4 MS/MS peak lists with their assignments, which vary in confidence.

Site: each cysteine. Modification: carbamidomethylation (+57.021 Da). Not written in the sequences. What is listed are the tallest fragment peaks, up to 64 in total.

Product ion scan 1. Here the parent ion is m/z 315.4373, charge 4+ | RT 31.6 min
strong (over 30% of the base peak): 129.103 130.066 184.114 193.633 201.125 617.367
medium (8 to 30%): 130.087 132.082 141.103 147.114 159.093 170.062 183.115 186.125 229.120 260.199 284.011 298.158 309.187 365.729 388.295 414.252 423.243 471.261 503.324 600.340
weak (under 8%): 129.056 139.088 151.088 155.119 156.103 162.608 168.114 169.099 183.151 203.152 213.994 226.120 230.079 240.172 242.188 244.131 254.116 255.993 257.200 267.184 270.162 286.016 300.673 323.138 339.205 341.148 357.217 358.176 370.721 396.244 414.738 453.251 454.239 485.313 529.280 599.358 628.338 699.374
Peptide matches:
1. KWVDINDKLK: high
Theoretical neutral mass: 1257.7081 Da
Bond coverage: 7 of 9
Ions assigned: y1-18 129.103, y1-17 130.087, y1 147.114, W immonium 159.093, y2-18 242.188, y2 260.199, b2-17 298.158, y5-17(2+) 300.673, y5(2+) 309.187, y6-17(2+) 357.217, int NDK 358.176, y6(2+) 365.729, y3 388.295, b3-18 396.244, b3 414.252, y7(2+) 423.243, int INDK 471.261, y4-18 485.313, y4 503.324, b4 529.280, y5-18 599.358, y5-17 600.340, y5 617.367

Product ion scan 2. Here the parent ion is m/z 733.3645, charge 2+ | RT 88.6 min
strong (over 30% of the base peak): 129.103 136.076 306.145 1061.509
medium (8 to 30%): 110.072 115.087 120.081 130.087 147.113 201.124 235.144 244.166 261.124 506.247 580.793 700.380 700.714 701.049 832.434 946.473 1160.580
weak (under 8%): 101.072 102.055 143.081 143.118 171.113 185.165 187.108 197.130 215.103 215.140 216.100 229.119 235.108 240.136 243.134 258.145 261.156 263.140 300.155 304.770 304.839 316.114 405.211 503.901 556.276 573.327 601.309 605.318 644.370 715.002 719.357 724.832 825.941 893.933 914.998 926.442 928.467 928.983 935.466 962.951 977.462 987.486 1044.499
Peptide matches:
1. AAYVN[Deamidated]NLNVTEEK: fairly high
Theoretical neutral mass: 1464.7096 Da
Bond coverage: 10 of 12
Ions assigned: E immonium 102.055, a2 115.087, y1-18 129.103, y1-17 130.087, Y immonium 136.076, b2 143.081, y1 147.113, int VN[Deamidated]-28 187.108, int VT 201.124, int VN[Deamidated] 215.103, int AY 235.108, int YV-28 235.144, y2-18 258.145, int YV 263.140, b3 306.145, b4 405.211, y4 506.247, y10(2+) 580.793, y5 605.318, y6 719.357, y7 832.434, y8-18 928.467, y8 946.473, b10-17 1044.499, b10 1061.509, y10 1160.580

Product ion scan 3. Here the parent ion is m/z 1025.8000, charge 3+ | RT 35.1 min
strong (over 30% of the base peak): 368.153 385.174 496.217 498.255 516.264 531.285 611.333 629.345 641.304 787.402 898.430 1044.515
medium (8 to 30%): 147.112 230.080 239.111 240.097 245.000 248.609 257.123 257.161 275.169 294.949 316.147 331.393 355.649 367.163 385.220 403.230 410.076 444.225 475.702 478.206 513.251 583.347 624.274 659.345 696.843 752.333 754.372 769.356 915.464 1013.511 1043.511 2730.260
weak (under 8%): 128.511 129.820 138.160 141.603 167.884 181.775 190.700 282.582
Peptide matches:
1. [Gln->pyro-Glu]-QQQQQQQQQQQQQQQQQQQQQQQQ: low
Ions assigned: b2 240.097, y2-18 257.123, b3 368.153, b4-18 478.206, b4 496.217, b5 624.274, b6 752.333

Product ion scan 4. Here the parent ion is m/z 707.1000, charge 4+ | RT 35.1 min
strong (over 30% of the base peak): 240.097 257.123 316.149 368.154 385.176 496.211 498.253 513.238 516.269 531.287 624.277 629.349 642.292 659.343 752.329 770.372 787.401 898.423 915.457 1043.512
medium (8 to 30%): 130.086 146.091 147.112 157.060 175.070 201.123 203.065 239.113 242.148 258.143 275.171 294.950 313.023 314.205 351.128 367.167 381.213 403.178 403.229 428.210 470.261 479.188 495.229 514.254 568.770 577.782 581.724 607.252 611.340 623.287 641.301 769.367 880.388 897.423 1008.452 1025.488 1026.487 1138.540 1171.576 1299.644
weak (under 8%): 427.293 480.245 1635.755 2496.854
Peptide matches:
1. LQQ[Deamidated]LHLQHRHPHQQQQQQQQQQ: very low
2. LQQLHLQHRHPHQQQQQQQQQQ as its M+1 isotope: very low
3. LQQLHLQ[Deamidated]HRHPHQQQQQQQQQQ: very low
4. LQQLHLQHRHPHQ[Deamidated]QQQQQQQQQ: very low
Ions assigned (first sequence): b2 242.148, y2-18 257.123, y4-18 513.238, y5-17 642.292, y18(2+) 1171.576

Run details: The sample was taken from Homo sapiens. Fragment ions were generated by HCD.